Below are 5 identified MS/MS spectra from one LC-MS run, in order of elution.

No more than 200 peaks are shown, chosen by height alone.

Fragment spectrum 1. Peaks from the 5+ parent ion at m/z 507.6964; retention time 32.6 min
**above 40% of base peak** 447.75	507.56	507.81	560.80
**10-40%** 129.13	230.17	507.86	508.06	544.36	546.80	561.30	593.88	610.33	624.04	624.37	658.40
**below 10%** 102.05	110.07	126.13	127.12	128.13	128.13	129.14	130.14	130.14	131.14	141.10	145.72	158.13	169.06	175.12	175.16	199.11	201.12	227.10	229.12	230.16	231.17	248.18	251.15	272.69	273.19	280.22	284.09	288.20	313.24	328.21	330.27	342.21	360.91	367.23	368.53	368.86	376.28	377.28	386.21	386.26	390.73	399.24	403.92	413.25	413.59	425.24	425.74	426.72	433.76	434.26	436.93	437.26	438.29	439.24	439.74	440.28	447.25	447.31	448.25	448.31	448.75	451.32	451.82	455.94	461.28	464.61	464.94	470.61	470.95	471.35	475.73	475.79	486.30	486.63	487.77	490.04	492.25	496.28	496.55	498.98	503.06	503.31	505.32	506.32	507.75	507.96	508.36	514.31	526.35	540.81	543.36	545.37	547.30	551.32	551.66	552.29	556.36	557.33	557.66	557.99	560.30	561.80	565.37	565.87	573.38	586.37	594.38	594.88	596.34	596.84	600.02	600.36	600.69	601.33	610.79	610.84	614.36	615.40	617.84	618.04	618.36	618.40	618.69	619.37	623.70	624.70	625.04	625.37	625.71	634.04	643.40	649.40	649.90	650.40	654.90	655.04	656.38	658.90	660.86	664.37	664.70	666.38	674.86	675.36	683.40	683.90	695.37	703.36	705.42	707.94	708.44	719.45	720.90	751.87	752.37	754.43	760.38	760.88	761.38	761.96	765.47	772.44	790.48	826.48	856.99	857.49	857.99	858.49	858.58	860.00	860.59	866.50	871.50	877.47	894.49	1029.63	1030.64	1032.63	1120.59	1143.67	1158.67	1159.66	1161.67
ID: (tmt)-ARPEPNPEVEGDLK(tmt)PAK(tmt)
Conf.: 0.99
Error: -0.7 ppm; Intensity explained: 45%; Backbone bonds with an ion: 13 of 16; Protein's organism: Felis catus; Stretches of unproven order: A1-E4
Peak annotations: 376.28 (y1); 447.31 (y2); 544.36 (y3); 272.69 (y3^2+); 451.32 (y4^2+); 565.37 (y6^2+); 593.88 (y7^2+); 658.40 (y8^2+); 707.94 (y9^2+); 683.40 (b4); 342.21 (b4^2+); 390.73 (b5^2+); 894.49 (b6); 447.75 (b6^2+); 496.28 (b7^2+); 1120.59 (b8); 560.80 (b8^2+); 610.33 (b9^2+); 674.86 (b10^2+); 703.36 (b11^2+); 760.88 (b12^2+); 664.37 (b14^3+); 526.35 (y3-H2O); 556.36 (y6-H2O^2+); 649.40 (y8-H2O^2+); 440.28 (b2-NH3); 666.38 (b4-NH3); 877.47 (b6-NH3); 439.24 (b6-NH3^2+); 487.77 (b7-NH3^2+); 552.29 (b8-NH3^2+); 601.33 (b9-H2O^2+); 751.87 (b12-H2O^2+); 866.50 (a6); 199.11 (internal PE-CO); 201.12 (internal EV-CO); 227.10 (internal PE); 229.12 (internal EV); 471.35 (internal LK(tmt)); 586.37 (internal DLK(tmt)); 643.40 (internal GDLK(tmt)); 102.05 (Imm-E); 230.17 (tag ion); 126.13 (reporter ion); 127.12 (reporter ion); 128.13 (reporter ion); 128.13 (reporter ion); 129.13 (reporter ion); 129.14 (reporter ion); 130.14 (reporter ion); 130.14 (reporter ion); 131.14 (reporter ion); 231.17 (tag ion iso1); 273.19 (y3^2+ iso1); 377.28 (y1 iso1); 439.74 (b6-NH3^2+ iso1); 448.25 (b6^2+ iso1); 448.31 (y2 iso1); 448.75 (b6^2+ iso2); 451.82 (y4^2+ iso1); 545.37 (y3 iso1); 561.30 (b8^2+ iso1); 561.80 (b8^2+ iso2); 565.87 (y6^2+ iso1); 594.38 (y7^2+ iso1); 594.88 (y7^2+ iso2); 610.84 (b9^2+ iso1); 649.90 (y8-H2O^2+ iso1); 650.40 (y8-H2O^2+ iso2); 658.90 (y8^2+ iso1); 664.70 (b14^3+ iso1); 675.36 (b10^2+ iso1); 708.44 (y9^2+ iso1); 752.37 (b12-H2O^2+ iso1); 761.38 (b12^2+ iso1)

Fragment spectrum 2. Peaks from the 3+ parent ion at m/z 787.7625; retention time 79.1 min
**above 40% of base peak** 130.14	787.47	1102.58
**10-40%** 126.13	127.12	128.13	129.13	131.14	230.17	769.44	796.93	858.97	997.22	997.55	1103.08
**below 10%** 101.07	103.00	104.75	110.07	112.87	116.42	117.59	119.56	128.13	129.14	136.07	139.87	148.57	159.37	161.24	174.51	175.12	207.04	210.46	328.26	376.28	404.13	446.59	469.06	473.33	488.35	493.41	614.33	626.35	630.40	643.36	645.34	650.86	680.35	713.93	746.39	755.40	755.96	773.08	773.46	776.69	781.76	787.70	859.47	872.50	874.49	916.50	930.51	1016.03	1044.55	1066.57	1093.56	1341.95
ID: (tmt)-TAQDTLTTVREFPVAQQAR
Conf.: 0.90
Error: +0.2 ppm; Intensity explained: 41%; Backbone bonds with an ion: 8 of 18; Protein's organism: Felis catus; Stretches of unproven order: A2-D4, L6-T8, V9-E11, P13-A15, Q16-A18
Peak annotations: 175.12 (y1); 769.44 (y7); 916.50 (y8); 650.86 (y11^2+); 858.97 (y15^2+); 1016.03 (y18^2+); 645.34 (b4); 746.39 (b5); 796.93 (b12^2+); 930.51 (b15^2+); 1044.55 (b8-NH3); 781.76 (precursor-H2O^3+); 101.07 (Imm-Q); 230.17 (tag ion); 126.13 (reporter ion); 127.12 (reporter ion); 128.13 (reporter ion); 128.13 (reporter ion); 129.13 (reporter ion); 129.14 (reporter ion); 130.14 (reporter ion); 131.14 (reporter ion); 859.47 (y15^2+ iso1)

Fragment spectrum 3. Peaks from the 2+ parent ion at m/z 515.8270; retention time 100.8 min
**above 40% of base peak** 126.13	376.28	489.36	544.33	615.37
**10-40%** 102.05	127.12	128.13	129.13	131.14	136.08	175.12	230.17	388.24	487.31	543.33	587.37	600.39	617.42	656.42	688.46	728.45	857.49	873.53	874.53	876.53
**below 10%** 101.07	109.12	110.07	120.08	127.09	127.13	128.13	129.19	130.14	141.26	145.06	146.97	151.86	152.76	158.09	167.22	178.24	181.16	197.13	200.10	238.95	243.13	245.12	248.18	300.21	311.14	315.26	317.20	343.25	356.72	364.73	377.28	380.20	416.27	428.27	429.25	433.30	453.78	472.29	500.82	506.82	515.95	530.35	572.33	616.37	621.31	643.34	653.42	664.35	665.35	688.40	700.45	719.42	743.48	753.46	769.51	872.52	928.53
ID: (tmt)-LEALLSR
Conf.: 0.90
Error: +0.9 ppm; Intensity explained: 29%; Backbone bonds with an ion: 6 of 6; Protein's organism: Felis catus; Stretches of unproven order: none
Peak annotations: 175.12 (y1); 688.40 (y6); 343.25 (b1); 472.29 (b2); 543.33 (b3); 656.42 (b4); 769.51 (b5); 158.09 (y1-NH3); 245.12 (y2-NH3); 315.26 (a1); 506.82 (precursor-H2O^2+); 102.05 (Imm-E); 230.17 (tag ion); 126.13 (reporter ion); 127.12 (reporter ion); 127.13 (reporter ion); 128.13 (reporter ion); 128.13 (reporter ion); 129.13 (reporter ion); 130.14 (reporter ion); 131.14 (reporter ion)

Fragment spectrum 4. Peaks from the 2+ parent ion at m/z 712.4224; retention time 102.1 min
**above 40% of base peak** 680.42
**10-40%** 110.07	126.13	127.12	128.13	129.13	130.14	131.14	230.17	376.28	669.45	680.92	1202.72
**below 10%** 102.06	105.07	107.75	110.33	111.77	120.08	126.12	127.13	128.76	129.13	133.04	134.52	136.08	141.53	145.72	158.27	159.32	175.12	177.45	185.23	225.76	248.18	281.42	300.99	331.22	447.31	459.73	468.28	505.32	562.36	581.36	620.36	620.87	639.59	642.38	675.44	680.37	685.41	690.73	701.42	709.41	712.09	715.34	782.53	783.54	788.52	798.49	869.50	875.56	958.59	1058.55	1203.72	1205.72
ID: (tmt)-TAM(ox)SLLWK(tmt)
Conf.: 0.90
Error: -0.6 ppm; Intensity explained: 63%; Backbone bonds with an ion: 6 of 7; Stretches of unproven order: A2-M3
Peak annotations: 376.28 (y1); 562.36 (y2); 675.44 (y3); 788.52 (y4); 875.56 (y5); 331.22 (b1); 958.59 (y6-CH4SO); 685.41 (b5-CH4SO); 798.49 (b6-CH4SO); 680.42 (precursor-CH4SO^2+); 230.17 (tag ion); 126.12 (reporter ion); 126.13 (reporter ion); 127.12 (reporter ion); 127.13 (reporter ion); 128.13 (reporter ion); 129.13 (reporter ion); 129.13 (reporter ion); 130.14 (reporter ion); 131.14 (reporter ion); 680.92 (precursor-CH4SO^2+ iso1)

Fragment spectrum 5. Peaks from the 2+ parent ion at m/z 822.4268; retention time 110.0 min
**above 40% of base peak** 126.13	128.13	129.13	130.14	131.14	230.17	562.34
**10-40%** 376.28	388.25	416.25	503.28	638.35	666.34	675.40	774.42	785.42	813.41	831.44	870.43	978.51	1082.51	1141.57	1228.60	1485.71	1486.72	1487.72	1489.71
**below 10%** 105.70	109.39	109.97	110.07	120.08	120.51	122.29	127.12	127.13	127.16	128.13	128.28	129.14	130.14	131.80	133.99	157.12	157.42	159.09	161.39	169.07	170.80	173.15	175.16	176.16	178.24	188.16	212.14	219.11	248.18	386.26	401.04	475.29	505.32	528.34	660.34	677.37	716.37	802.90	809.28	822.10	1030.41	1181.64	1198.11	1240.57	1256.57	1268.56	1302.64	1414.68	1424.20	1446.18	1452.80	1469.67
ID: (tmt)-WSYFGPDGEK(tmt)
Conf.: 0.99
Error: -0.4 ppm; Intensity explained: 79%; Backbone bonds with an ion: 9 of 9; Protein's organism: Felis catus; Stretches of unproven order: none
Peak annotations: 376.28 (y1); 505.32 (y2); 562.34 (y3); 677.37 (y4); 774.42 (y5); 831.44 (y6); 978.51 (y7); 1141.57 (y8); 1228.60 (y9); 416.25 (b1); 503.28 (b2); 666.34 (b3); 813.41 (b4); 870.43 (b5); 1082.51 (b7); 1268.56 (b9); 660.34 (y4-NH3); 388.25 (a1); 475.29 (a2); 638.35 (a3); 785.42 (a4); 120.08 (Imm-F); 159.09 (Imm-W); 230.17 (tag ion); 126.13 (reporter ion); 127.12 (reporter ion); 127.13 (reporter ion); 128.13 (reporter ion); 128.13 (reporter ion); 129.13 (reporter ion); 129.14 (reporter ion); 130.14 (reporter ion); 130.14 (reporter ion); 131.14 (reporter ion)

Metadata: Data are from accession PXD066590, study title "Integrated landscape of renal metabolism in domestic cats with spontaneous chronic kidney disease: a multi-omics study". The biological material was derived from Felis catus. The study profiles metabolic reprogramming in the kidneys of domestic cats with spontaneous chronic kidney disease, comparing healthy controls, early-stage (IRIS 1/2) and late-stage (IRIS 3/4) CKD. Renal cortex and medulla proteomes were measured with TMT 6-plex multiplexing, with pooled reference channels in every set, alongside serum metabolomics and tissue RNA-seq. Sample details: material: kidney medulla. The peptides come from proteins digested with trypsin. For these measurements the instrument was Orbitrap Fusion Lumos.